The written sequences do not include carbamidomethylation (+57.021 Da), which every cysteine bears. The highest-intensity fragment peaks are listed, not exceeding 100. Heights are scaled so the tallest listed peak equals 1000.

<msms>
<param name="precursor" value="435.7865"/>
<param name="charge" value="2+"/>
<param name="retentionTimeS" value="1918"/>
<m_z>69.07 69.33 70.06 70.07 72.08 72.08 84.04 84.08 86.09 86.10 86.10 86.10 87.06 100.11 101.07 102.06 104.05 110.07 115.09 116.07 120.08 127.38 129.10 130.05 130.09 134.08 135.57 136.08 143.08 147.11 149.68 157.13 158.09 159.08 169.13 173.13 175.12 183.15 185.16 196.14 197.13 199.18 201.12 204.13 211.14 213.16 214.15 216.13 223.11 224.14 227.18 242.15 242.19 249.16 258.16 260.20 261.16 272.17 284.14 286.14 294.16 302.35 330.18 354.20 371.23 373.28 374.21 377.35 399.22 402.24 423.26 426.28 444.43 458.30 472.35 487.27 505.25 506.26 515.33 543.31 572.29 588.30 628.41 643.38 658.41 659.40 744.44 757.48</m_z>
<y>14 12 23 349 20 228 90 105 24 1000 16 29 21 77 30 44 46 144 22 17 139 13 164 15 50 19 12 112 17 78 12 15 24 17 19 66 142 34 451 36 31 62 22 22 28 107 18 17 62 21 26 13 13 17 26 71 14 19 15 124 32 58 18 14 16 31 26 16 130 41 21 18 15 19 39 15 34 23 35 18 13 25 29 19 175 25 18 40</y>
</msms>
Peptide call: LVGEVLIK [confident]
Formula: C41H75N9O11
Monoisotopic mass: 869.5586 Da
Precursor error: -0.2 ppm
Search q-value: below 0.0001
From protein: Prefoldin beta subunit2 (QR46_2994, A0A132NSM2)
Residues: 56-63
Precursor neutral mass: 869.558 Da
Order not shown by the fragments: G3-E4
Marked peaks:
72.08	imm. V
84.04	imm. E-H2O
84.08	imm. K-NH3
86.10	imm. L/I
102.06	imm. E
129.10	y1-H2O
130.09	y1-NH3
147.11	y1
185.16	a2
199.18	int LI-CO
213.16	b2
227.18	int LI
242.19	a3
260.20	y2
286.14	int VGE
371.23	a4
373.28	y3
399.22	b4
472.35	y4
658.41	y6
757.48	y7

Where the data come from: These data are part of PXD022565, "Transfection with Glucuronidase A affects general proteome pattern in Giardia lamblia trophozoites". The biological material was derived from Giardia duodenalis assemblage B. Conditions of this sample: strain: WBC6; material: trophozoites; genotype: wild type (untransfected); medium: modified TYI-S-33. Protease: trypsin. The fragmentation method was HCD, and the measurements were made on Q Exactive HF.